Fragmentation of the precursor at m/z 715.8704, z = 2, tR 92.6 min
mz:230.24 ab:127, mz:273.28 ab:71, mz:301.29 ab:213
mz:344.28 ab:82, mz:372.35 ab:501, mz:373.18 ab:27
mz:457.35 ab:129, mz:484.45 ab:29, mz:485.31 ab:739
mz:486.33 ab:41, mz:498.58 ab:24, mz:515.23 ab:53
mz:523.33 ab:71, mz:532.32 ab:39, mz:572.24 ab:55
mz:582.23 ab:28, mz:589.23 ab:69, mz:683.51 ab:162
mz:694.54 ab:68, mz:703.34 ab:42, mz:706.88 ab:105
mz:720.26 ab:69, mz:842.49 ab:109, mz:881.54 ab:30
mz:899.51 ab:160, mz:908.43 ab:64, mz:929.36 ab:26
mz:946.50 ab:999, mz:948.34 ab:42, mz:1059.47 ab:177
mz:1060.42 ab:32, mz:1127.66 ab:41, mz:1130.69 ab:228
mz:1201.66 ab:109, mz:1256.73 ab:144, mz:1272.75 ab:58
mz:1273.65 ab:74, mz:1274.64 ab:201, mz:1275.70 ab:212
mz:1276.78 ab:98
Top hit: (+229.16)-AALPEMGPMER
Certainty: 99%
Could also be: none close
PTMs: a TMT 6/10/11-plex tag on the N-terminus
Theoretical neutral mass: 1429.7260 Da
Source protein: valine--tRNA ligase (PAPYR_5117, A0ABQ8UM49)
Observed mass: 1429.726 Da
Residues the ladder does not order: P8-M9
Peak annotations:
| m/z | ion |
|---|---|
| 946.50 | y8 |
| 485.31 | b3 |
| 372.35 | b2 |
| 1130.69 | y10 |
| 301.29 | b1 |
| 1059.47 | y9 |
| 683.51 | a5 |
| 899.51 | b7 |
| 1256.73 | b10 |
| 457.35 | a3 |
| 842.49 | b6 |
| 706.88 | prec-H2O²⁺ |
| 344.28 | a2 |
| 273.28 | a1 |
| 589.23 | y5 |
| 720.26 | y6 |
| 572.24 | y5-NH3 |
| 515.23 | y4-NH3 |
| 703.34 | y6-NH3 |
| 486.33 | b3 13C |
| 1127.66 | b9 |
| 532.32 | y4 |
| 1060.42 | y9 13C |
| 881.54 | b7-H2O |
| 582.23 | b4 |
| 373.18 | b2 13C |
| 929.36 | y8-NH3 |

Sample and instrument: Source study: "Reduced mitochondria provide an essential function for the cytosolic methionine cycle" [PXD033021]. Source species: Paratrimastix pyriformis. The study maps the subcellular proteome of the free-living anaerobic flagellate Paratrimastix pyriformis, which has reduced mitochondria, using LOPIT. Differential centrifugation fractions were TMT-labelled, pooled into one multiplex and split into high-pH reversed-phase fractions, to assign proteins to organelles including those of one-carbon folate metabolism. Experimental condition: material: cells; tmt channels: differential centrifugation subcellular fractions (LOPIT). Enzyme used for proteolysis: trypsin. Fragmentation was carried out by CID, with Orbitrap Fusion as the instrument. Low-resolution MS/MS; allow 0.5 m/z on fragment masses.